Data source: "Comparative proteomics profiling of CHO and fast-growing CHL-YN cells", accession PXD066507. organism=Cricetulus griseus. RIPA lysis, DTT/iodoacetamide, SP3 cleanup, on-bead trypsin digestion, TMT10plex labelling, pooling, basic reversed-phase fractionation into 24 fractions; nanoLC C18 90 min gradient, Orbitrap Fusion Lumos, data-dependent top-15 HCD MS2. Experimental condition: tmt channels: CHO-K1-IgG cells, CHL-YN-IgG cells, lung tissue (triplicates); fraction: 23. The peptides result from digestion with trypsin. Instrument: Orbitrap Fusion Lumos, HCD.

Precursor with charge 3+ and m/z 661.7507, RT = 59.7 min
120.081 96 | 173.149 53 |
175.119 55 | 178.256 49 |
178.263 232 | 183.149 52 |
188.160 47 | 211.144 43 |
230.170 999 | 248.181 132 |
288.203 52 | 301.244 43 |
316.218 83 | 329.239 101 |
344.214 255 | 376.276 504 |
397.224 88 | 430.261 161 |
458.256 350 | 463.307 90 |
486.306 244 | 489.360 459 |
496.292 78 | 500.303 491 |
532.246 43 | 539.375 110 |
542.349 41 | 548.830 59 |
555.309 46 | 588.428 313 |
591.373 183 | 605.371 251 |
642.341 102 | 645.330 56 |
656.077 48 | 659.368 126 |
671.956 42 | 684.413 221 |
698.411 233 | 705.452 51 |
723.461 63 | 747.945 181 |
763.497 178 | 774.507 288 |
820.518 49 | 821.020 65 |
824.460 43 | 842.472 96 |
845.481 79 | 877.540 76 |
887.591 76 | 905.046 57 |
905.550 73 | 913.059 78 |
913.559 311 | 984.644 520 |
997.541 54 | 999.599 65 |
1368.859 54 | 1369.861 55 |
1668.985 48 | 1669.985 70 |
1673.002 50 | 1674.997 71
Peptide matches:
#1 [TMT6plex]-NNPSK[TMT6plex]PLWVIK[TMT6plex] [very strong]
PTMs: a TMT 6/10/11-plex tag on the N-terminus, a TMT 6/10/11-plex tag on K5 and a TMT 6/10/11-plex tag on K11 | Formula: C85[13C]12H158N19[15N]3O21 | Calculated monoisotopic mass: 1982.2286 Da | Mass error: +0.9 ppm | Bond coverage: 10 of 10 | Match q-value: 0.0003 | Observed mass: 1982.230 Da | Residues the ladder does not order: none
Peak labels: 376.276 -> y1, 489.360 -> y2, 588.428 -> y3, 774.507 -> y4, 887.591 -> y5, 984.644 -> y6, 763.497 -> y9^2, 820.518 -> y10^2, 344.214 -> b1, 458.256 -> b2, 555.309 -> b3, 642.341 -> b4, 999.599 -> b5, 500.303 -> b5^2, 548.830 -> b6^2, 605.371 -> b7^2, 698.411 -> b8^2, 747.945 -> b9^2, 316.218 -> a1, 430.261 -> a2, 656.077 -> parent-NH3^3, 183.149 -> int. PL-CO, 211.144 -> int. PL, 397.224 -> int. PLW, 496.292 -> int. PLWV, 542.349 -> int. PSK[TMT6plex], 230.170 -> intact tag, 821.020 -> y10^2 isotope